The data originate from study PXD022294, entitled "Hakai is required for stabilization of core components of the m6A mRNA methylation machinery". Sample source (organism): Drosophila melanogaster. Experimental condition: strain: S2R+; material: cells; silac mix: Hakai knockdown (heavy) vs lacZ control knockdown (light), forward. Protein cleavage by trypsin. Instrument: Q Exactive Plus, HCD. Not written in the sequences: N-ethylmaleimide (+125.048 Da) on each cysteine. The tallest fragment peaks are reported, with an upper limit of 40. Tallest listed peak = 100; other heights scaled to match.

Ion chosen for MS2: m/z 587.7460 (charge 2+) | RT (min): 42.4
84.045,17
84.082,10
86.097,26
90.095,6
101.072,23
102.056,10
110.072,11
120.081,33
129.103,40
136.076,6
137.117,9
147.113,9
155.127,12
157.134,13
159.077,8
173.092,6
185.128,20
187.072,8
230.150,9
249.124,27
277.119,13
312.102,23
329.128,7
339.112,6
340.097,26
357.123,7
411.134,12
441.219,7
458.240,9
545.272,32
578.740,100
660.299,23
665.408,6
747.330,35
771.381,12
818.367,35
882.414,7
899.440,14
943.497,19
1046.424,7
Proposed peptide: QCASDSSWR[Label:13C(6)15N(4)], probability 0.99
Formula: C41[13C]6H69N11[15N]4O18S | Mass error: +2.2 ppm | Intensity explained: 52% | Species: Drosophila melanogaster | Precursor neutral mass: 1173.477 Da
Marked peaks: 185.128 y1 +R[Label:13C(6)15N(4)]; 458.240 y3 +SW; 545.272 y4 +S; 660.299 y5 +D; 747.330 y6 +S; 818.367 y7 +A; 1046.424 y8 +C; 357.123 b2 +QC; 339.112 b2-H2O; 340.097 b2-NH3; 411.134 b3-NH3; 101.072 a1; 329.128 a2; 578.740 precursor-H2O++; 159.077 AS internal; 84.045 immonium Q-NH3